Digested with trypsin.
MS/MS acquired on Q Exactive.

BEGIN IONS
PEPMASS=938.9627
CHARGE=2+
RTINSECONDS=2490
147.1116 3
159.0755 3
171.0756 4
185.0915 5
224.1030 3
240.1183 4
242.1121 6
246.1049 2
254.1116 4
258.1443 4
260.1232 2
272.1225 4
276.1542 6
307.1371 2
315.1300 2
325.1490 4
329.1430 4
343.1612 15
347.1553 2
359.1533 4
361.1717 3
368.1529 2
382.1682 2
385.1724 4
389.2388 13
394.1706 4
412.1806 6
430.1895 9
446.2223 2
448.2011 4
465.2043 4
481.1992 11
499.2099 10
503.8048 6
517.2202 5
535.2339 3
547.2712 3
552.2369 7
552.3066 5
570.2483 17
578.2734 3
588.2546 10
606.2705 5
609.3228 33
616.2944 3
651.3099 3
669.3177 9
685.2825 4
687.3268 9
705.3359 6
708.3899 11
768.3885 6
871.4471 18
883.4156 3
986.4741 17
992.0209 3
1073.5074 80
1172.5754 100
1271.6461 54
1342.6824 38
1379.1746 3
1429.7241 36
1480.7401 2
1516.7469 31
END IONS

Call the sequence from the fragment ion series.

The 2+ precursor ion, m/z 938.9627, has neutral mass 1875.911 Da.

y series, reading in from the C-terminus, initial value water plus a proton (19.018):
y1 147.1116: +128.0938 = K
y2 276.1542: +129.0426 = E
y3 389.2388: +113.0846 = L/I
y4 552.3066: +163.0678 = Y
y5 609.3228: +57.0162 = G
y6 708.3899: +99.0671 = V
y7 871.4471: +163.0572 = Y
y8 986.4741: +115.0270 = D
y9 1073.5074: +87.0333 = S
y10 1172.5754: +99.0680 = V
y11 1271.6461: +99.0707 = V
y12 1342.6824: +71.0363 = A
y13 1429.7241: +87.0417 = S
y14 1516.7469: +87.0228 = S
MH+ minus the last y ion: 360.17 = a gap, left open

b-ion series, N-terminus onward, starting at 1.007 (a proton):
b2 159.0755: +158.0682 = a gap that could be A + S, or G + T
b3 260.1232: +101.0477 = T
b4 361.1717: +101.0485 = T
b5 448.2011: +87.0294 = S
b6 535.2339: +87.0328 = S
b7 606.2705: +71.0366 = A
b8 705.3359: +99.0654 = V

These singly charged ions give only part of the sequence: [158.0682 Da]TTSSAVVSDYVGYLEK. I and L are not distinguished.

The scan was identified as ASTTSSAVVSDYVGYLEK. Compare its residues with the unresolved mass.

158.0682 Da is AS, whose residues add up to 158.069.
Total: 1875.910 Da calculated, 1875.911 Da from the precursor.

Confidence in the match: 99%
Peak annotations:
147.1116: y(1)
159.0755: b(2)
242.1121: b(3)-18
246.1049: SSA internal
258.1443: y(2)-18
260.1232: b(3)
276.1542: y(2)
343.1612: b(4)-18
347.1553: TSSA internal
361.1717: b(4)
389.2388: y(3)
430.1895: b(5)-18
448.2011: b(5)
517.2202: b(6)-18
535.2339: b(6)
552.3066: y(4)
578.2734: y(10)-17(2+)
588.2546: b(7)-18
606.2705: b(7)
609.3228: y(5)
687.3268: b(8)-18
705.3359: b(8)
708.3899: y(6)
871.4471: y(7)
986.4741: y(8)
1073.5074: y(9)
1172.5754: y(10)
1271.6461: y(11)
1342.6824: y(12)
1429.7241: y(13)
1516.7469: y(14)